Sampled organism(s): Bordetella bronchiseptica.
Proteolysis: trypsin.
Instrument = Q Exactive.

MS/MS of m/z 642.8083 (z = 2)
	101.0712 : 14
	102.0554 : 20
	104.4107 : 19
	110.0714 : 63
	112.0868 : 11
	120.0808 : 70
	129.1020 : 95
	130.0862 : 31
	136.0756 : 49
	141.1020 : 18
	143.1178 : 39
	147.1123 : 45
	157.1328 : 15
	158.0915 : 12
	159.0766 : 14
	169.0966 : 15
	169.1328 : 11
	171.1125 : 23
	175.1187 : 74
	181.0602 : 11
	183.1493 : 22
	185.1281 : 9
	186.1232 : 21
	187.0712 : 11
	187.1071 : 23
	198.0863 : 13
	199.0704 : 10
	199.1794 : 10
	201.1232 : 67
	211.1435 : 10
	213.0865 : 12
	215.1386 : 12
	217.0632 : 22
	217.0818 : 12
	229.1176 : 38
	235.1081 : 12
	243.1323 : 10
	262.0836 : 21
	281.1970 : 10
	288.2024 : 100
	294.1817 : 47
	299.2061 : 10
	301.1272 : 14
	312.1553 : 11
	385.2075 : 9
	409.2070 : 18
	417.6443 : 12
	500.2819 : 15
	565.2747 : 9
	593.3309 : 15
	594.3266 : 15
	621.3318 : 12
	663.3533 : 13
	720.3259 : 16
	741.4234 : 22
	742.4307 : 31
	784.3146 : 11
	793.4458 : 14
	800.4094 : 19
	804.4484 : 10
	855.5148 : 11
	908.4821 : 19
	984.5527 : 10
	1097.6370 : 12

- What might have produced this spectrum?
  M(+15.99)NTESLALDFK 0.99

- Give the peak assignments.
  [(147.1123, "y1"), (294.1817, "y2"), (409.2070, "y3"), (593.3309, "y5"), (793.4458, "y7"), (262.0836, "b2"), (129.1020, "y1-H2O"), (130.0862, "y1-NH3"), (198.0863, "b2-CH4SO"), (102.0554, "imm E"), (120.0808, "imm F")]
Likely interfering peptide: DIVGVHYPDIR/2 at m/z 642.34, with y1 175.1187, b2 229.1176, y2 288.2024, b4 385.2075, y4 500.2819, b6 621.3318, y6 800.4094